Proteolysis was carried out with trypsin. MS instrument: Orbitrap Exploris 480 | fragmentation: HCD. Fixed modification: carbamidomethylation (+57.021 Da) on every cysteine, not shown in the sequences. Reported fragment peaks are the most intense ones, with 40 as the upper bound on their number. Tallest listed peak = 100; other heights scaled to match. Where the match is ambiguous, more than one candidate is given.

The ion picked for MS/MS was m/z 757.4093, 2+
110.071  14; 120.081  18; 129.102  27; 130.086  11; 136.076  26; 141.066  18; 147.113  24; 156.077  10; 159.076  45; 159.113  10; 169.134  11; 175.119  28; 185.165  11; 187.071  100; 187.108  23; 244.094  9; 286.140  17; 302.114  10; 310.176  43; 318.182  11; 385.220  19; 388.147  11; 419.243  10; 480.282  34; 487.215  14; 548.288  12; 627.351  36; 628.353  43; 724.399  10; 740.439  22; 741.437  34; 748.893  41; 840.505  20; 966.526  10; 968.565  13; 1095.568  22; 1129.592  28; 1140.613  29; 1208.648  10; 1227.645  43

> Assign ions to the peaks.
175.119 y1 +R, 419.243 y3 +LM, 548.288 y4 +E, 1129.592 y9, 385.220 b3 +RVE, 724.399 b6 +PLE, 966.526 b8 +LE, 1095.568 b9 +E, 1208.648 b10 +L, 748.893 precursor-17^2+

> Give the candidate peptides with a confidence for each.
- RVEPLELEELMR - high
Further peaks fit a co-eluting peptide: GEVSGDQVIFGIYK (2+), giving 147.113 y1, 187.071 b2, 286.140 b3, 310.176 y2, 480.282 y4, 627.351 y5, 740.439 y6